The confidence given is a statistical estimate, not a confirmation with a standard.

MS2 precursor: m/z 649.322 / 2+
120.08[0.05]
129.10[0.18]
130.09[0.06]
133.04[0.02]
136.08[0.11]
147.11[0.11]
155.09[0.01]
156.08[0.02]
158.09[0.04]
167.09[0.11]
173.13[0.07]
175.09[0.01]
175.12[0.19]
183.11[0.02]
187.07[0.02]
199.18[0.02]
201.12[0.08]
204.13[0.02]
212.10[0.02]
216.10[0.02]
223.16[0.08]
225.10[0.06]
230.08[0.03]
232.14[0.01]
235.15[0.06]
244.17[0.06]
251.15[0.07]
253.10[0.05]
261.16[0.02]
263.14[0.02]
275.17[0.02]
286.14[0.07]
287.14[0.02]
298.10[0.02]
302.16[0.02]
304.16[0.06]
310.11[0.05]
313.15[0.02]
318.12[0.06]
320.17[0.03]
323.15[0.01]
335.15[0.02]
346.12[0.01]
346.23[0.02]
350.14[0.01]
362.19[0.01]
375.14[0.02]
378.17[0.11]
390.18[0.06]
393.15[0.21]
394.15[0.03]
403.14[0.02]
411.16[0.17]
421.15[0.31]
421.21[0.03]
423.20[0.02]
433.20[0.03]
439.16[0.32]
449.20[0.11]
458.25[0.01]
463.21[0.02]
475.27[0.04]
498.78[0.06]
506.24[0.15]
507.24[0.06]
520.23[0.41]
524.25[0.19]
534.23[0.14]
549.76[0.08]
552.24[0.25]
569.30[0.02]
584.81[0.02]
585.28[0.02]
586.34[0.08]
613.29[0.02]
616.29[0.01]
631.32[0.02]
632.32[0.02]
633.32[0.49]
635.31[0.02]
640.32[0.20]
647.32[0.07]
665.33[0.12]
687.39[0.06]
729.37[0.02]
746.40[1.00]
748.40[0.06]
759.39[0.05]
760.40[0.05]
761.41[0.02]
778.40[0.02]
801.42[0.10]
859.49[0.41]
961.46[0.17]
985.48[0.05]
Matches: {"EGDHIIIGQC(cam)R": "75%", "EGDHLIIGQC(cam)R": "20%"}
I/L variants: identical fragment masses.
Peak identities (top candidate): 746.40 y6 | 633.32 y5 | 520.23 y4 | 859.49 y7 | 439.16 b4 | 421.15 b4-18 | 552.24 b5 | 640.32 parent-18^2 | 524.25 a5 | 175.12 y1 | 411.16 a4 | 534.23 b5-18 | 665.33 b6 | 223.16 internal-HI-28 | 647.32 b6-18 | 251.15 internal-HI | 225.10 internal-DH-28 | 498.78 y8^2 | 318.12 y2-17 | 253.10 internal-DH | 760.40 b7-18 | 310.11 internal-GDH | 158.09 y1-17 | 187.07 b2 | 335.15 y2 | 463.21 y3 | 729.37 y6-17 | 133.04 Imm-C(cam) | 423.20 internal-GDHI | 616.29 y5-17 | 346.12 internal-GQC(cam)

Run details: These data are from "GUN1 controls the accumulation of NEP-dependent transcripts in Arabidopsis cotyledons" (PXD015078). Origin (species): Arabidopsis thaliana. Sample conditions: strain: Col-0; genotype: wild type; material: seedlings (cotyledons); treatment: none (no lincomycin); time: 6 days after sowing; extract: soluble protein fraction. The proteins were cleaved with trypsin. The mass spectrometer used for acquisition was Q Exactive.